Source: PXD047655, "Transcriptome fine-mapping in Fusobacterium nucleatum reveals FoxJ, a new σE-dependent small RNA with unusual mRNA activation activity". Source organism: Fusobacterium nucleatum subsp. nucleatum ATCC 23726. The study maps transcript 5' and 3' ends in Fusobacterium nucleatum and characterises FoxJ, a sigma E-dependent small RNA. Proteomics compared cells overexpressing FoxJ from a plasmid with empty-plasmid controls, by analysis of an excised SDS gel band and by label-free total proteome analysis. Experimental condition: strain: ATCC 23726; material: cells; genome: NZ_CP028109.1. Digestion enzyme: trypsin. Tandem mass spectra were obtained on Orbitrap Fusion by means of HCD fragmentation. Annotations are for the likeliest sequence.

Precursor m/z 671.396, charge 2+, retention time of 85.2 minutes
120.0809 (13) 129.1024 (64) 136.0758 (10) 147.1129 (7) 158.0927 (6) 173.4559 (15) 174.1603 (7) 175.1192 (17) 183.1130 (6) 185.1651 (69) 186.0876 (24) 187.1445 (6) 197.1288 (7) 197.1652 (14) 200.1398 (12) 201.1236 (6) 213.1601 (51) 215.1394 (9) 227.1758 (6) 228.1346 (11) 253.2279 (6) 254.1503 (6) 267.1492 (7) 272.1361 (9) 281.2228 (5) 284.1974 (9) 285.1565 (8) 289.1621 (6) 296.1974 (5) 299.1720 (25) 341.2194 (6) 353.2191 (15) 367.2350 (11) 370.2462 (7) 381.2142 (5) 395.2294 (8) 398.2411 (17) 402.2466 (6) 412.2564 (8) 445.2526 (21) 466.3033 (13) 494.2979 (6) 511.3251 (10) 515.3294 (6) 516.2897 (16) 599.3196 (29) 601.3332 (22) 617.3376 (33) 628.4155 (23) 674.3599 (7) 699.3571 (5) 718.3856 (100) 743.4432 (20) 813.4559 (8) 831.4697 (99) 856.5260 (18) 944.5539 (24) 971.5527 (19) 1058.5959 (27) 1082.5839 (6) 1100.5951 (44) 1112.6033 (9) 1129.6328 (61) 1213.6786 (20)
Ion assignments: y1 175.1192, y2 289.1621, y4 445.2526, y5 516.2897, y6 617.3376, y7 718.3856, y8 831.4697, y9 944.5539, y10 1058.5959, y11 1129.6328, b2 213.1601, b3 284.1974, b4 398.2411, b5 511.3251, y1-NH3 158.0927, y2-NH3 272.1361, y8-H2O 813.4559, y11-NH3 1112.6033, b4-NH3 381.2142, b5-NH3 494.2979, a2 185.1651, a4 370.2462, internal AN 186.0876, internal LT-CO 187.1445, internal LT-H2O 197.1288, internal NL-CO 200.1398, internal LT 215.1394, internal LL 227.1758, internal NL 228.1346, internal VAN 285.1565, internal ANL 299.1720, internal NLL 341.2194, internal ANLL 412.2564
Proposed sequence: LVANLLTTAGVNR
Conf.: 99%
Modified residues: none
Formula: C58H104N18O18
Monoisotopic mass: 1340.7776 Da
Matched intensity: 62%
Backbone bonds with an ion: 10 of 12
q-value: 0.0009
Protein: Ribose-phosphate pyrophosphokinase (prs, Q8RHM2)
Species: Fusobacterium nucleatum
Neutral mass: 1340.777 Da